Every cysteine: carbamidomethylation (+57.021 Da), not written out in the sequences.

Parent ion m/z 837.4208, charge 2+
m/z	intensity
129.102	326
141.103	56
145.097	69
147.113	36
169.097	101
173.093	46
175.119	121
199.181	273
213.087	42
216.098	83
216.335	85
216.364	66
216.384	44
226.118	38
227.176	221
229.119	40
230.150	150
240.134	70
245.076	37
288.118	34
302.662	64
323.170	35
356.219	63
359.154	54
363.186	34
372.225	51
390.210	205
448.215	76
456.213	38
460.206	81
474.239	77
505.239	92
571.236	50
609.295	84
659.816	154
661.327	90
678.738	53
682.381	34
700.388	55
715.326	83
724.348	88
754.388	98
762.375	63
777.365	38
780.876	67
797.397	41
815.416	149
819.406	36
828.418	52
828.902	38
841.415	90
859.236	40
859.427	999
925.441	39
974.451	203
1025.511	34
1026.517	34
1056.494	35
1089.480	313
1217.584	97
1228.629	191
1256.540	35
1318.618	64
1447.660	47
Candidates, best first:
  LLETKDDPTGVDQSR | near certain
PTMs: none; Monoisotopic mass: 1672.8268 Da; Intensity explained: 65%; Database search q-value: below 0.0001; Neutral mass: 1672.827 Da; Residues whose order the peaks leave open: G10-V11, Q13-S14
Assigned peaks: 859.427 (y8), 1089.480 (y10), 199.181 (a2), 227.176 (b2), 390.210 (y3), 974.451 (y9), 659.816 (y12^2), 230.150 (internal TK), 815.416 (b7), 175.119 (y1), 1217.584 (y11), 505.239 (y4), 661.327 (y6), 841.415 (y8-H2O), 609.295 (y11^2), 715.326 (y13-H2O^2), 216.098 (internal QS), 460.206 (internal TKDD), 780.876 (y14^2), 1318.618 (y12), 762.375 (y7), 356.219 (b3), 700.388 (b6), 359.154 (internal KDD), 828.418 (precursor-H2O^2), 1447.660 (y13), 213.087 (internal DP), 828.902 (precursor-NH3^2), 456.213 (internal KDDP), 682.381 (b6-H2O)

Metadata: The sample was taken from Echinococcus multilocularis. Sample conditions: material: metacestode vesicle tissue; method: nanoLC C18, Q Exactive, data-dependent label-free. Peptides were generated by digestion with trypsin. The spectra were recorded with HCD fragmentation.